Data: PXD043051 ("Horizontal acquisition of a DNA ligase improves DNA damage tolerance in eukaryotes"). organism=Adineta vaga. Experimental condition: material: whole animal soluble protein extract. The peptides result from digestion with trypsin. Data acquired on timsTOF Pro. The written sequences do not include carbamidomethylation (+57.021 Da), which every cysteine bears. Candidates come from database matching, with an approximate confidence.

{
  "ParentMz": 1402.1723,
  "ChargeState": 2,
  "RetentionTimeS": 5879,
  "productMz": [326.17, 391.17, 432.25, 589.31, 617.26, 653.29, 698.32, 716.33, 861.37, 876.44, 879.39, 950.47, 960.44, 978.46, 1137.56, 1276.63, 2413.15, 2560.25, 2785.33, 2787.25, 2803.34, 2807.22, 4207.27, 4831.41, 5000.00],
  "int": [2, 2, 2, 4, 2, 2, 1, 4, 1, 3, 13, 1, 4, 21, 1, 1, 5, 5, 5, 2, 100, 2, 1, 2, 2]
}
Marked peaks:
y4 432.25
y8 876.44
y21 2413.15
y22 2560.25
b5 617.26
b6 716.33
b7 879.39
b8 978.46
b6-18 698.32
b7-18 861.37
b8-18 960.44
a8 950.47
precursor 2803.34
int PEV 326.17
Call: DQFPEVYVPTVFENYVSDIEIDGK
Confidence in the match: fairly high, 90%
Alternatives: none
Monoisotopic mass: 2802.3276 Da; Mass error: +0.9 ppm; Cleavages seen: 8 of 23; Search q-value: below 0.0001; Measured neutral mass: 2802.330 Da; Residues the ladder does not order: D1-Q2, P4-E5, P9-V16, S17-E20, I21-K24